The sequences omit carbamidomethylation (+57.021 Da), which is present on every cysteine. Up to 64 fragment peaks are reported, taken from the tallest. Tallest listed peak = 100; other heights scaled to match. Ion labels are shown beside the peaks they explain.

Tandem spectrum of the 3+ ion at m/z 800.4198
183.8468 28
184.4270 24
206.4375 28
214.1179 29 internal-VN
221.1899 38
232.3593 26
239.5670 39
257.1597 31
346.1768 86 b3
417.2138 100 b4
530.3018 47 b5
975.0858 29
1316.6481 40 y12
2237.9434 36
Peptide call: (+27.99)-FGLALAVAGGVVNSALYNVDAGHR (0.40)
Measured neutral mass: 2398.238 Da

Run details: Origin (species): Homo sapiens. Enzyme: trypsin. Measured on Q Exactive (HCD).